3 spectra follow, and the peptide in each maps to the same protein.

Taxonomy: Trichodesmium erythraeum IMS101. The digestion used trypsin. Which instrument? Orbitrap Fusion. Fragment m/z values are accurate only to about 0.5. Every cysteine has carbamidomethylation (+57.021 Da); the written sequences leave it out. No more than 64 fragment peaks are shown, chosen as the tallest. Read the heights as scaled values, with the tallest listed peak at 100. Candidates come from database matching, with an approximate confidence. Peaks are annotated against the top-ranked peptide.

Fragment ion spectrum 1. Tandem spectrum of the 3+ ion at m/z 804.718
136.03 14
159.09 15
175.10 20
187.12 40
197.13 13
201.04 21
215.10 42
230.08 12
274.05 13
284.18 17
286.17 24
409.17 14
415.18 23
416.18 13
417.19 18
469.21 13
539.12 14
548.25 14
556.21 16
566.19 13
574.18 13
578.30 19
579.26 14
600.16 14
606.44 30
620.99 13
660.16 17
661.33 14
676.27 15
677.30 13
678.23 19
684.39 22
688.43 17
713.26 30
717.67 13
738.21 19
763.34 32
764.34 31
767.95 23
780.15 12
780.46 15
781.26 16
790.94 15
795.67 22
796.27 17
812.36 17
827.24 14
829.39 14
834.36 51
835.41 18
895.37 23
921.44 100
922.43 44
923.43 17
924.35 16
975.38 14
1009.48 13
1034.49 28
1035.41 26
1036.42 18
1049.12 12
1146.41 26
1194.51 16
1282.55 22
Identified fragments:
136.03 imm Y
175.10 y1
187.12 a2
197.13 b2-H2O
215.10 b2
286.17 b3
415.18 b4
417.19 y3
548.25 y4
578.30 b5
676.27 y5
763.34 y6
834.36 y7
835.41 y7 13C
921.44 y8
922.43 y8 13C
1034.49 y9
Putative peptide: DVAEYVQTADGTQISASQMLER
How sure: 0.99

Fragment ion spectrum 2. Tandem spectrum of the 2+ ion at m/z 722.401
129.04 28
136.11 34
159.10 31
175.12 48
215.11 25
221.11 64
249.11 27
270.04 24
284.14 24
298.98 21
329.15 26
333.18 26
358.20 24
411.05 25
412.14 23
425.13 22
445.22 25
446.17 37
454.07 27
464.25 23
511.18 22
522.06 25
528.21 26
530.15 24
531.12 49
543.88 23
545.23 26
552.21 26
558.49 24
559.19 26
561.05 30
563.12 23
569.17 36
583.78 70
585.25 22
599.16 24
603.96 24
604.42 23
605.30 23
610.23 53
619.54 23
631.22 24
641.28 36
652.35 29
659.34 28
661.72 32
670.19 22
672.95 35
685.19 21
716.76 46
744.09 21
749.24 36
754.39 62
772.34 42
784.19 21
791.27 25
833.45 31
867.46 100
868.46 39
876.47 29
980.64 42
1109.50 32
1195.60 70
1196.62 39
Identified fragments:
175.12 y1
221.11 a2
249.11 b2
446.17 b5-H2O
464.25 b5
511.18 y4-NH3
528.21 y4
559.19 b6-H2O
641.28 y5
754.39 y6
867.46 y7
868.46 y7 13C
980.64 y8
1195.60 y11
1196.62 y11 13C
Putative peptide: TFSGAILLITHDR
How sure: 0.99

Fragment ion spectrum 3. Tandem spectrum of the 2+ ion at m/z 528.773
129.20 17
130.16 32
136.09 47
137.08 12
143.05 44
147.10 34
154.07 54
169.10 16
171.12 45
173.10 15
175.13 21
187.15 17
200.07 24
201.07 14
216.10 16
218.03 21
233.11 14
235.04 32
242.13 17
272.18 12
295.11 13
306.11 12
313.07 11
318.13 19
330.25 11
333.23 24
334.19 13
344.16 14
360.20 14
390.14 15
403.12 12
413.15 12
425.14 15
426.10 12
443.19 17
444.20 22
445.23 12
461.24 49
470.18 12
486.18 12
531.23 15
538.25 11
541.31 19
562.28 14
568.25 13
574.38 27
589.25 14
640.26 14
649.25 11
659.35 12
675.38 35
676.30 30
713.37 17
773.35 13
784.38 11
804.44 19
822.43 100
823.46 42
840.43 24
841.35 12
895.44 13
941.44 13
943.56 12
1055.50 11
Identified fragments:
147.10 y1
235.04 b2
333.23 y3
443.19 y4-H2O
444.20 y4-NH3
461.24 y4
568.25 a5
574.38 y5
675.38 y6
804.44 y7-H2O
822.43 y7
823.46 y7 13C
Putative peptide: SM[Oxidation]FTLQSVK
How sure: 0.99

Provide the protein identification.
ABC transporter related (Tery_0299, Q119P6).

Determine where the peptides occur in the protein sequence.
SMFTLQSVK (2-10), TFSGAILLITHDR (203-215), DVAEYVQTADGTQISASQMLER (409-430).

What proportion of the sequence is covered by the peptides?
covered=44; length=642 residues; coverage=7%